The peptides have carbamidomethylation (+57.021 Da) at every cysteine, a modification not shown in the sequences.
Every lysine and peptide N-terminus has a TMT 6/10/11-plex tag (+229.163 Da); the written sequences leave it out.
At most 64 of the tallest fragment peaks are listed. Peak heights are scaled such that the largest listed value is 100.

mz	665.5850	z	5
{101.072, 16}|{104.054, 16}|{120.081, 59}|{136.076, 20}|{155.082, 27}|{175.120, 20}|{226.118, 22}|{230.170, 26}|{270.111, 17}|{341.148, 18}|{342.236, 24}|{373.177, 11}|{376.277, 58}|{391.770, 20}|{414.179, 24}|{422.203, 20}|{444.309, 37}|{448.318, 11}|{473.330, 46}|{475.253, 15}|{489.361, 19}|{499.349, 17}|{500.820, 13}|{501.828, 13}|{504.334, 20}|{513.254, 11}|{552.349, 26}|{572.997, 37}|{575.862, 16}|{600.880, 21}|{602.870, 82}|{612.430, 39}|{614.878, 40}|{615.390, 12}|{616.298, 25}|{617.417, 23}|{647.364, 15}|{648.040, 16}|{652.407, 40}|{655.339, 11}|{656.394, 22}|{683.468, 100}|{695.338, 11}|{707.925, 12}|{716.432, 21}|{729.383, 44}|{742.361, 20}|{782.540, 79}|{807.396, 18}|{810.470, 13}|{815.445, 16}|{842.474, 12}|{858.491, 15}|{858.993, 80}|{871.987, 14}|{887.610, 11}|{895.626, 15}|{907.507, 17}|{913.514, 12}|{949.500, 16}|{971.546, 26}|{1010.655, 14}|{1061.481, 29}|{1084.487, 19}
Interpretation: GVLIAVLDTGVDPGAPGMQVTTDGKPK
Assignment confidence: very high
Modified residues: only the fixed ones | Formula: C139[13C]12H254N33[15N]3O44S | Calculated mass: 3322.8779 Da | Protein match: Tripeptidyl-peptidase 2 (Tpp2, Q64560) | Position in protein: 37-63 | Neutral mass: 3322.889 Da | Order taken from the database: G1-L3, T9-D12, P13-A15, G17-M18, G24-K25
Peak assignments: 101.072 (Q immonium), 104.054 (M immonium), 155.082 (internal PG), 226.118 (internal PGA), 230.170 (whole tag), 270.111 (internal DPG), 341.148 (internal DPGA), 376.277 (y1+), 414.179 (internal PGMQ), 444.309 (y4++), 473.330 (y2+), 499.349 (b3+), 501.828 (y5++), 513.254 (internal PGMQV), 552.349 (y6++), 572.997 (y12+++), 602.870 (y7++), 612.430 (b4+), 648.040 (y15+++), 652.407 (y8++), 683.468 (b5+), 707.925 (y9-NH3++), 716.432 (y9++), 782.540 (b6+), 810.470 (y11++), 858.993 (y12++), 887.610 (y4+), 895.626 (b7+), 971.546 (y15++), 1010.655 (b8+)

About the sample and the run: organism=Rattus norvegicus. Recorded for this sample: material: adenohypophysis; multiplexed conditions: negative control and GnRH (gonadorelin) treated. Proteins were subjected to digestion with trypsin. Run on Q Exactive HF, fragmented with HCD.